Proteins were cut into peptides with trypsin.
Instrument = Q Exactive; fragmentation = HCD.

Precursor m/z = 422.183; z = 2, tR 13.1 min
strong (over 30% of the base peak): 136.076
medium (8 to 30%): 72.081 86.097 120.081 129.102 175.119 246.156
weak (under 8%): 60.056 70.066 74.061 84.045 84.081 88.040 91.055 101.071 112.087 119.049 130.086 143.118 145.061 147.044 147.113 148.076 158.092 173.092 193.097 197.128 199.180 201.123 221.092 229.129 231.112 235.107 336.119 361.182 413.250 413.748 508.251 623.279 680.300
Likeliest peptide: YGDFDAR (confidence 0.90)
Mods: none
Chemical formula: C37H50N10O13
Theoretical neutral mass: 842.3559 Da
Bond coverage: 6 of 6
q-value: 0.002
Measured neutral mass: 842.351 Da
Stretches of unproven order: none
Fragment assignments: 175.12 is y1 | 246.16 is y2 | 361.18 is y3 | 508.25 is y4 | 623.28 is y5 | 680.30 is y6 | 221.09 is b2 | 336.12 is b3 | 158.09 is y1-NH3 | 229.13 is y2-NH3 | 193.10 is a2 | 88.04 is imm D | 112.09 is imm R-NH3 | 120.08 is imm F | 136.08 is imm Y